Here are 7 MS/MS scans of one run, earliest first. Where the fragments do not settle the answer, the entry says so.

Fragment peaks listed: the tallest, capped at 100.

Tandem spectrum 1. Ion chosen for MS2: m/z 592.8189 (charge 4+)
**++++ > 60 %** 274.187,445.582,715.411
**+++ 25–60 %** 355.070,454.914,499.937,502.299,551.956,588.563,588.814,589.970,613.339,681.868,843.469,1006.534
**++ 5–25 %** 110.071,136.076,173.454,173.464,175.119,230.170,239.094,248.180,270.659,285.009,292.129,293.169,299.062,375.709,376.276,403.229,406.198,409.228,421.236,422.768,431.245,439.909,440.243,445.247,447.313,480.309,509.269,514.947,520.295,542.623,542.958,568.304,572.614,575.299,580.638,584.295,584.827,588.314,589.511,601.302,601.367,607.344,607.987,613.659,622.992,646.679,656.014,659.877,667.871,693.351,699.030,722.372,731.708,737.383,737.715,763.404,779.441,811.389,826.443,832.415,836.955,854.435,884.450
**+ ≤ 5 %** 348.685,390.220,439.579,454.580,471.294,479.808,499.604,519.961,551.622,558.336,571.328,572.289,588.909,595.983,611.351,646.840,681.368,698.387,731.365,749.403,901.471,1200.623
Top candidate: [+229.1629]-NSHQN[+0.9840]K[+229.1629]GHYQNVVEVR, 99%
Mods: a TMT 6/10/11-plex tag on the N-terminus, deamidation on N5 and a TMT 6/10/11-plex tag on K6
Monoisotopic mass: 2367.2449 Da
Share of listed intensity explained: 57%
Bonds covered: 14 of 15
Peaks accounted for:
- y2, 274.187
- y6, 715.411
- b8+++, 454.914
- b11+++, 589.970
- parent-NH3++++, 588.563
- y4, 502.299
- y7, 843.469
- b8++, 681.868
- b10+++, 551.956
- y8, 1006.534
- parent-NH3++++ M+1, 588.814
- b7++, 613.339
- imm. H, 110.071
- b9+++, 509.269
- y1, 175.119
- b12+++, 622.992
- b5, 811.389
- y5, 601.367
- b3, 568.304
- cleaved tag, 230.170
- y7-NH3, 826.443
- b14+++, 699.030
- imm. Y, 136.076
- b6++, 584.827
- y3, 403.229
- y12++, 836.955
- parent-H2O++++, 588.314
- b7+++, 409.228
- b2, 431.245
- b9++, 763.404
- b13+++, 656.014
- internal YQ, 292.129
- b5++, 406.198
- b11++, 884.450
- y11+++ M+1, 520.295
- y11++, 779.441
- y14+++, 646.679
- b6+++, 390.220
- b4++, 348.685
- y11+++, 519.961
- y10, 1200.623
- y6-NH3, 698.387

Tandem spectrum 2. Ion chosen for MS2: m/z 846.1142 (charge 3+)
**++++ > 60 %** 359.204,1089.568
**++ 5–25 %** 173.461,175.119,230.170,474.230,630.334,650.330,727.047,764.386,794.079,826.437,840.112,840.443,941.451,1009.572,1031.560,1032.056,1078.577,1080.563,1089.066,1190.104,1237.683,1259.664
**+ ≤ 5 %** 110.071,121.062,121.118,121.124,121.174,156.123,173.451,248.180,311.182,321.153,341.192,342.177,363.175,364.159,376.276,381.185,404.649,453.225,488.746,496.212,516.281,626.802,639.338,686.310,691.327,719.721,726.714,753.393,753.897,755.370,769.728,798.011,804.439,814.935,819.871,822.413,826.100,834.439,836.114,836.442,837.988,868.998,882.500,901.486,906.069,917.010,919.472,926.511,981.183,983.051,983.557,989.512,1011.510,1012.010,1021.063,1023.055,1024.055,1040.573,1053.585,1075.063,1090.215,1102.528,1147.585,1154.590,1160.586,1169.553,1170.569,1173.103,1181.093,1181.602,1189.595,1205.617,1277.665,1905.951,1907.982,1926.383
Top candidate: [+229.1629]-SGK[+229.1629]YDLDFK[+229.1629]SPDDPSR, carrying a sodium ion in place of a proton (+21.982 Da) at an undetermined site, 40%
Peaks accounted for:
- y3, 359.204
- b13++, 1089.568
- b12++, 1032.056
- parent-NH3+++, 840.443
- y4, 474.230
- parent-H2O+++, 840.112
- y1, 175.119
- b7, 1259.664
- b5, 1031.560
- b13-H2O++, 1080.563
- cleaved tag, 230.170
- b7++, 630.334
- y9++, 639.338
- b15++, 1181.602
- y3-H2O, 341.192
- y3-NH3, 342.177
- y9, 1277.665
- b5++, 516.281
- b9++, 882.500
- y11++ M+1, 753.897
- y11++, 753.393
- b12-H2O++, 1023.055
- b15-NH3++, 1173.103
- b10-H2O++, 917.010
- y6, 686.310

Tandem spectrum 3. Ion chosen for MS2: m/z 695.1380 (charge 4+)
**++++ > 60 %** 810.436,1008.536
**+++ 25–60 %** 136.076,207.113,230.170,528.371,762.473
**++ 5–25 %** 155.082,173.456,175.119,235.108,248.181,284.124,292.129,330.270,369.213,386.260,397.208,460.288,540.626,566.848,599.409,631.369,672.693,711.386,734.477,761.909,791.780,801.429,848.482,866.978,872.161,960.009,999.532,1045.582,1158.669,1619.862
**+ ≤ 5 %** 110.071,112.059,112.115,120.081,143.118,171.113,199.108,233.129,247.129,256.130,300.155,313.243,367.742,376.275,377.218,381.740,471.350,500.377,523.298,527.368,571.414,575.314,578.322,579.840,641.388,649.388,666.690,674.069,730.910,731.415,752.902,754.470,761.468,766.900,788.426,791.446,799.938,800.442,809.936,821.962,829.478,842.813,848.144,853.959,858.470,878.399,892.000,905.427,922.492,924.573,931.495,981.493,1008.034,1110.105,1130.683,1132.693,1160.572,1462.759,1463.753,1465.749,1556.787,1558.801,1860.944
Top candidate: YAGLK[+229.1629]PGELPTC[+57.0215]ESLK[+229.1629]DTIAR, 99%
Mods: a TMT 6/10/11-plex tag on K5, carbamidomethylation on C12 and a TMT 6/10/11-plex tag on K16
Monoisotopic mass: 2776.5199 Da
Share of listed intensity explained: 81%
Bonds covered: 16 of 20
Peaks accounted for:
- y12++, 810.436
- y16++, 1008.536
- internal GLK[+229.1629], 528.371
- imm. Y, 136.076
- cleaved tag, 230.170
- a2, 207.113
- b5, 762.473
- internal AGLK[+229.1629], 599.409
- internal PGE, 284.124
- y17+++, 791.780
- b2, 235.108
- y19+++, 848.482
- y11++, 761.909
- y13++, 866.978
- y15++, 960.009
- b3, 292.129
- y4, 460.288
- internal PGEL, 397.208
- y10++, 711.386
- y16+++, 672.693
- y12, 1619.862
- y12+++, 540.626
- y20+++, 872.161
- y16-H2O++, 999.532
- y1, 175.119
- b9, 1158.669
- a5, 734.477
- y8++, 566.848
- b8, 1045.582
- y12-H2O++, 801.429
- internal PG, 155.082
- y9++, 631.369
- y14++, 931.495
- b8++, 523.298
- b9++, 579.840
- b5++, 381.740
- internal LK[+229.1629], 471.350
- y8, 1132.693
- internal GL, 171.113
- internal GL-CO, 143.118
- y5, 575.314
- y13+++, 578.322
- internal GEL, 300.155
- y14-H2O++, 922.492
- a9, 1130.683
- internal PT, 199.108
- y18+++, 829.478
- y13-NH3++, 858.470
- y11-H2O++, 752.902

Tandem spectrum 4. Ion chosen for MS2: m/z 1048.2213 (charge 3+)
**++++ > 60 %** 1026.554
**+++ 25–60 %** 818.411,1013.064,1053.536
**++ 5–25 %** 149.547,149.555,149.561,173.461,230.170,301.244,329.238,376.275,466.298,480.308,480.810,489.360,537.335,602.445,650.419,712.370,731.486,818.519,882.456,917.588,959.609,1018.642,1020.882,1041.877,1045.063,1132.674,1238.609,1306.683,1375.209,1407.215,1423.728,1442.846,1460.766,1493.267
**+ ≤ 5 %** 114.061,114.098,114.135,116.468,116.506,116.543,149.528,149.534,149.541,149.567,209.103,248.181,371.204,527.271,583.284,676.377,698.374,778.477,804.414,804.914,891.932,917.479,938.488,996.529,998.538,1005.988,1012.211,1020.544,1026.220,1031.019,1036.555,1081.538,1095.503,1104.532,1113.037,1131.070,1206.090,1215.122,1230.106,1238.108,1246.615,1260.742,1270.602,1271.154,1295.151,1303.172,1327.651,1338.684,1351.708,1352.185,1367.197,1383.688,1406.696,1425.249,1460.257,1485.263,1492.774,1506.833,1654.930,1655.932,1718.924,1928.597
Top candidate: [+229.1629]-VHAIQC[+57.0215]DVRDPDM[+15.9949]VQNTVSELIK[+229.1629] via the M+1 peak, 99%
Mods: a TMT 6/10/11-plex tag on the N-terminus, carbamidomethylation on C6, oxidation on M13 and a TMT 6/10/11-plex tag on K23
Monoisotopic mass: 3140.6364 Da
Share of listed intensity explained: 70%
Bonds covered: 19 of 22
Peaks accounted for:
- parent-CH4SO+++, 1026.554
- b7, 1053.536
- y16-CH4SO++, 1013.064
- b12++, 818.411
- y1, 376.275
- cleaved tag, 230.170
- y16++, 1045.063
- b1, 329.238
- b10++, 712.370
- y5, 818.519
- b2, 466.298
- b3, 537.335
- y22-CH4SO++, 1375.209
- a1, 301.244
- y2, 489.360
- parent-H2O+++, 1041.877
- y3, 602.445
- y11-CH4SO, 1442.846
- b4, 650.419
- y6, 917.588
- y8, 1132.674
- y22++, 1407.215
- y7, 1018.642
- y19-NH3++ M+1, 1238.609
- y21-CH4SO++, 1306.683
- y4, 731.486
- b10, 1423.728
- y13-CH4SO M+1, 1655.932
- y9, 1260.742
- b5, 778.477
- y11, 1506.833
- b20++, 1270.602
- y20++, 1303.172
- y21++, 1338.684
- y13-CH4SO, 1654.930
- y13, 1718.924
- y16-NH3++, 1036.555
- internal DVR, 371.204
- b13++, 891.932
- b10-NH3, 1406.696
- y19++, 1246.615
- b7++, 527.271
- y14++, 917.479
- y19-NH3++, 1238.108
- b19++, 1206.090
- internal HA, 209.103
- b17++, 1113.037
- b17-NH3++, 1104.532
- b22++, 1383.688

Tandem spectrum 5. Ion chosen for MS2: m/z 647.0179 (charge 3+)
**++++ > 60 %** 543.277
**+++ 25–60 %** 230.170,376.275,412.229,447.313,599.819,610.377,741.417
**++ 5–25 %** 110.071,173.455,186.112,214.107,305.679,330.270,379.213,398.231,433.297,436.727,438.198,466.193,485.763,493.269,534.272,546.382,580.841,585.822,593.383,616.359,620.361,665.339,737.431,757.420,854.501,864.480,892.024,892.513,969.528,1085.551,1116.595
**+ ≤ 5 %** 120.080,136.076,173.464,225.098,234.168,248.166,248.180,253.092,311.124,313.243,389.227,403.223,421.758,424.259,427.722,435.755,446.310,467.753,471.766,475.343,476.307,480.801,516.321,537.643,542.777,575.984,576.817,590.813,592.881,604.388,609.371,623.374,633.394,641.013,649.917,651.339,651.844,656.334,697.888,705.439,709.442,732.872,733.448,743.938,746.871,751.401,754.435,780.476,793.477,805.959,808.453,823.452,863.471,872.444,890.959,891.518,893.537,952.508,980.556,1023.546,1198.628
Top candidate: [+229.1629]-LDHK[+100.0160]FDLMYAK[+229.1629], 90%
Mods: a TMT 6/10/11-plex tag on the N-terminus, succinylation on K4 and a TMT 6/10/11-plex tag on K11
Monoisotopic mass: 1938.0327 Da
Share of listed intensity explained: 61%
Bonds covered: 7 of 10
Peaks accounted for:
- b6++, 543.277
- y3, 610.377
- y2, 447.313
- y4, 741.417
- cleaved tag, 230.170
- b7++, 599.819
- y1, 376.275
- b4++, 412.229
- y5, 854.501
- imm. H, 110.071
- y6, 969.528
- y7, 1116.595
- b5++, 485.763
- b8++, 665.339
- b6-H2O++, 534.272
- b6, 1085.551
- b4-H2O++, 403.223
- imm. Y, 136.076
- internal DH, 253.092
- parent-H2O+++, 641.013
- b7-H2O++, 590.813
- b7, 1198.628
- b5-H2O, 952.508
- b9++, 746.871
- b8-H2O++, 656.334
- y9-NH3++, 732.872
- internal DH-CO, 225.098
- imm. F, 120.080
- b4, 823.452

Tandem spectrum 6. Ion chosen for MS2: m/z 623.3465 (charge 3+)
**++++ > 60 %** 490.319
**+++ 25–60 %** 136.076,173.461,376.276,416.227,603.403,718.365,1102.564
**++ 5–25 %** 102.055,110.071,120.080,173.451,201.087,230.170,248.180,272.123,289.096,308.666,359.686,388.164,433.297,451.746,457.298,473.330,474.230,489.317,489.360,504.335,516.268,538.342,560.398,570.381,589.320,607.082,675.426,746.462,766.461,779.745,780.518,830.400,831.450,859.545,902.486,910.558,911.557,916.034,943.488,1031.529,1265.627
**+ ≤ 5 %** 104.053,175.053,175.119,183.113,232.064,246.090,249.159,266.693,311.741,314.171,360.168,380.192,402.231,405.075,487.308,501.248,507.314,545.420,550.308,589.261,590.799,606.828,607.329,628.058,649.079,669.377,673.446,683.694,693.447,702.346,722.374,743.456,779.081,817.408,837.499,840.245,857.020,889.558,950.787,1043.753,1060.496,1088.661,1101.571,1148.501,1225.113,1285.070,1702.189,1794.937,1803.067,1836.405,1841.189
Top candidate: [+229.1629]-MK[+100.0160]EIAEAYLGGK[+229.1629], 90%
Mods: a TMT 6/10/11-plex tag on the N-terminus, succinylation on K2 and a TMT 6/10/11-plex tag on K12
Monoisotopic mass: 1867.0167 Da
Share of listed intensity explained: 54%
Bonds covered: 10 of 11
Peaks accounted for:
- y3, 490.319
- b3, 718.365
- b7, 1102.564
- y4, 603.403
- y1, 376.276
- imm. Y, 136.076
- b4++, 416.227
- b4, 831.450
- cleaved tag, 230.170
- b5++, 451.746
- b6, 1031.529
- y2, 433.297
- b5, 902.486
- internal AE, 201.087
- y5, 766.461
- b8, 1265.627
- b3++, 359.686
- b2, 589.320
- b6++, 516.268
- internal AEA, 272.123
- imm. E, 102.055
- y6, 837.499
- imm. M, 104.053
- internal EIA, 314.171

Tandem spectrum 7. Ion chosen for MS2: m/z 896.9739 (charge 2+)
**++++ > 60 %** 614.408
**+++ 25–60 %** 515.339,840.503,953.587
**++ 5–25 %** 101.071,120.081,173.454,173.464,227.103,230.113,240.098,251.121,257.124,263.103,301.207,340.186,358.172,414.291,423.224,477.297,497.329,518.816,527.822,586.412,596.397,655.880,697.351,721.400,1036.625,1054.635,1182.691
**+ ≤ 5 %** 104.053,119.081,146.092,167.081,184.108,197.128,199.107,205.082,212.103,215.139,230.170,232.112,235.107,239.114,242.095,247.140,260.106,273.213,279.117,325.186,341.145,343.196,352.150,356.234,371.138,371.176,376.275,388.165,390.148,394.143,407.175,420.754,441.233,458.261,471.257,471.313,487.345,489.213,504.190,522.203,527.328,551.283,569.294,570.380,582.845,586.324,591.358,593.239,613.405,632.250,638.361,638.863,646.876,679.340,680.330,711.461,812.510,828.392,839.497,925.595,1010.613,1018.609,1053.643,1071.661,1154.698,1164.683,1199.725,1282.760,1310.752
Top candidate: [+229.1629]-ALTVPELTQQMFDA, 99%
Mods: a TMT 6/10/11-plex tag on the N-terminus
Monoisotopic mass: 1791.9280 Da
Share of listed intensity explained: 76%
Bonds covered: 12 of 13
Termini: one end was not made by the enzyme
Peaks accounted for:
- b4, 614.408
- b6, 840.503
- b3, 515.339
- b7, 953.587
- b8, 1054.635
- b4-H2O, 596.397
- internal TQ, 230.113
- internal QQ, 257.124
- internal PE, 227.103
- a4, 586.412
- imm. F, 120.081
- b9, 1182.691
- internal TQQ, 358.172
- b2, 414.291
- b8-H2O, 1036.625
- internal MF-CO, 251.121
- internal FD, 263.103
- internal PEL, 340.186
- internal PELTQQ, 697.351
- b1, 301.207
- imm. Q, 101.071
- b3-H2O, 497.329
- internal QM, 260.106
- internal PELTQ, 569.294
- a7, 925.595
- b10, 1310.752
- y2, 205.082
- cleaved tag, 230.170
- internal PELT, 441.233
- a6, 812.510
- internal MF, 279.117
- y3, 352.150
- b9-H2O, 1164.683
- internal MFD, 394.143
- imm. M, 104.053
- internal FD-CO, 235.107
- internal LT, 215.139
- internal QM-CO, 232.112
- internal TQ-H2O, 212.103
- a1, 273.213
- internal LTQQ, 471.257
- y5-H2O, 593.239
- internal QQM, 388.165
- internal QMF, 407.175
- internal PE-CO, 199.107
- internal TQQM, 489.213
- a9, 1154.698
- internal VP, 197.128
- a3, 487.345
- a10, 1282.760
- internal LTQ-H2O, 325.186
- b5, 711.461
- internal LTQ, 343.196
- internal QMFD, 522.203

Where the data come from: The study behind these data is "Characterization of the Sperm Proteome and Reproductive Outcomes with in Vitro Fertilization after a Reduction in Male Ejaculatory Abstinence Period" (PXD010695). In terms of species, the sample is from Homo sapiens. The sample: material: sperm from semen; clinical group: normal. Protein cleavage by trypsin. Spectra from Orbitrap Fusion, fragmentation method HCD.